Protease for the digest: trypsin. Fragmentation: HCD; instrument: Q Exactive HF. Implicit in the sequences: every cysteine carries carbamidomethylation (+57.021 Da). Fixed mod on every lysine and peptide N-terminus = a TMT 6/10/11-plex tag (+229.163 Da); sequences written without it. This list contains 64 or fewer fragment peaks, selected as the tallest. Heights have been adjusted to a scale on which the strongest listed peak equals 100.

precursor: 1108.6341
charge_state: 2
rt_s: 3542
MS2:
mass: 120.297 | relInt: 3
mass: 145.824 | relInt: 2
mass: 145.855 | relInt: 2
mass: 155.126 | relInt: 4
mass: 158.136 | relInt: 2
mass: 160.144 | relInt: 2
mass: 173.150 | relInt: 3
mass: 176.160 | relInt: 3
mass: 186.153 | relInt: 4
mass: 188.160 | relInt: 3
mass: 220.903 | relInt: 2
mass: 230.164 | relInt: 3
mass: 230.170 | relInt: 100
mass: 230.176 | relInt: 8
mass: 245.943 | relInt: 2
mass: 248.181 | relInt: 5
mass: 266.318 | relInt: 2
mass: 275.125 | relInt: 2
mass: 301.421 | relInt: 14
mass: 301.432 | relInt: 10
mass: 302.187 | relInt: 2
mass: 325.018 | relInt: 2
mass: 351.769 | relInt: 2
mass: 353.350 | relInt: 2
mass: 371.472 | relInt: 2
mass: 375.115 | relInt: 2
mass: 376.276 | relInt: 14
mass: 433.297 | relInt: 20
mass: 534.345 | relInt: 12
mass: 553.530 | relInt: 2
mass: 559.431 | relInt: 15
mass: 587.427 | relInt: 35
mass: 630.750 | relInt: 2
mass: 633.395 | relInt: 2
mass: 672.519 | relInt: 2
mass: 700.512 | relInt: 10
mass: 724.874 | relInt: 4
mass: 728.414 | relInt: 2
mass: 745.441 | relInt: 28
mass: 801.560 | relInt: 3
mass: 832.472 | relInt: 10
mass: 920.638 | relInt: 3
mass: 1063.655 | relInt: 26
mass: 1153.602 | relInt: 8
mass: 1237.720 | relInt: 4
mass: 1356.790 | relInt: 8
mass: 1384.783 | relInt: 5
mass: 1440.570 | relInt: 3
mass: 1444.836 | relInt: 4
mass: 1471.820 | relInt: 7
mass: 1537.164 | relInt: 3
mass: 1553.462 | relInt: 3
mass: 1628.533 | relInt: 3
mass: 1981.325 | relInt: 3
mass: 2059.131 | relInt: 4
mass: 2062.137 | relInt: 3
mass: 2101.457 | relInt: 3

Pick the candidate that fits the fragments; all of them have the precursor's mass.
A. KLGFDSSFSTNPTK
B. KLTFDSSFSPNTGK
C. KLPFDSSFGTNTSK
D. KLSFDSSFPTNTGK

B, KLTFDSSFSPNTGK. The number of matched b and y ions is 3 for A, 13 for B, 3 for C and 5 for D.

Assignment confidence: almost certain, 99%
Fragment annotation: 230.17 intact tag, 376.28 y1, 433.30 y2, 534.35 y3, 559.43 a1, 587.43 b1, 672.52 a2, 700.51 b2, 728.41 y5-NH3, 745.44 y5, 801.56 b3, 832.47 y6, 1063.66 b5, 1153.60 y9, 1237.72 b7, 1356.79 a8, 1384.78 b8, 1471.82 b9